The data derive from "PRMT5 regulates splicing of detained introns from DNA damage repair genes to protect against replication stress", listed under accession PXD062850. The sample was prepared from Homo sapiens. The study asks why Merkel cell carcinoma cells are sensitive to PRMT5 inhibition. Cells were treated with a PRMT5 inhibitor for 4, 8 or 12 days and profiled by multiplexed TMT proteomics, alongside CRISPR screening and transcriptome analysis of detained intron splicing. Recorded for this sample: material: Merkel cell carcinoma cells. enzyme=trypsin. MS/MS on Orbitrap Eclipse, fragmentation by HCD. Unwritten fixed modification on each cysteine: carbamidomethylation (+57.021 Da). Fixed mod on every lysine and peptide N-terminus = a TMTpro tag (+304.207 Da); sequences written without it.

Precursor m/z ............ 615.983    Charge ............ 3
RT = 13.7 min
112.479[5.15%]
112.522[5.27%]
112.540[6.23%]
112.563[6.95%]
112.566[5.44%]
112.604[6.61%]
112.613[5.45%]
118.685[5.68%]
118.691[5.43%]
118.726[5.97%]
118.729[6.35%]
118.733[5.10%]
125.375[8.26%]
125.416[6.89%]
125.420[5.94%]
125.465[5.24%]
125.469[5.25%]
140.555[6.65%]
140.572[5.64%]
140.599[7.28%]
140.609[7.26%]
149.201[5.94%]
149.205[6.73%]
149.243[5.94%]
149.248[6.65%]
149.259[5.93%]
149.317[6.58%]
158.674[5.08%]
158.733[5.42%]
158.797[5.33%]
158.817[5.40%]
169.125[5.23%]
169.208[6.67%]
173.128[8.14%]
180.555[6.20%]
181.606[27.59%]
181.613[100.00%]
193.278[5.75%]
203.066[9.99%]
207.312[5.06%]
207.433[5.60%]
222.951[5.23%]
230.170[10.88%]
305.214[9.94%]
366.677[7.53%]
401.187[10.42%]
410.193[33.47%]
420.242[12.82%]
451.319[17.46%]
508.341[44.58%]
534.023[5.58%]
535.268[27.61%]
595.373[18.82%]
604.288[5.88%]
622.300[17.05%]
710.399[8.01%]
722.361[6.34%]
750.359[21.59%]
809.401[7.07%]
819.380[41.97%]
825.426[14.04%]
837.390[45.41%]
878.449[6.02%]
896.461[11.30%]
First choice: DDSQSLADDSGK
Confidence: 99%
PTMs: only the fixed ones; Monoisotopic mass: 1844.9249 Da; Share of listed intensity explained: 41%; Bond coverage: 11 of 11; Protein match: AT-rich interactive domain-containing protein 1B (ARID1B, Q8NFD5); Position in protein: 1789-1800
Matched peaks:
y1	451.319
y2	508.341
y3	595.373
y4	710.399
y5	825.426
y6	896.461
b1	420.242
b2	535.268
b3	622.300
b4	750.359
b5	837.390
y6-H2O	878.449
b3-H2O	604.288
b5-H2O	819.380
a4	722.361
tag ion	305.214